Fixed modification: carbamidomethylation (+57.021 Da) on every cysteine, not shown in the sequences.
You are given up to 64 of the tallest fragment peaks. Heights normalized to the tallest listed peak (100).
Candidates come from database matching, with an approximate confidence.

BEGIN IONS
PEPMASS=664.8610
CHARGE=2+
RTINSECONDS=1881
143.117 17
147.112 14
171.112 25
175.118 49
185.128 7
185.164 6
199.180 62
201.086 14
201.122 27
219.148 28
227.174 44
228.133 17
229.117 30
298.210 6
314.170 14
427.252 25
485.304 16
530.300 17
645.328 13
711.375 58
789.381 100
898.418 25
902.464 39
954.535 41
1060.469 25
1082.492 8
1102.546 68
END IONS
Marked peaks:
143.117: int IG-CO
171.112: int IG
175.118: y1
185.128: int IA
199.180: a2
201.086: int AE
227.174: b2
228.133: int QV
298.210: b3
314.170: int IAE
427.252: b4
530.300: y5
645.328: y6
789.381: y8
902.464: y9
1102.546: y11
Peptide matches:
#1 IIAEIGSDGAQVR (confidence 0.99)
Elemental formula: C56H97N17O20
Monoisotopic mass: 1327.7096 Da
Precursor mass error: -1.6 ppm
Bond coverage: 7 of 12
Order not fixed by the main ion series: G6-S7, G9-V12

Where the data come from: Enzymatic digestion was performed using trypsin. For these measurements the instrument was Q Exactive HF.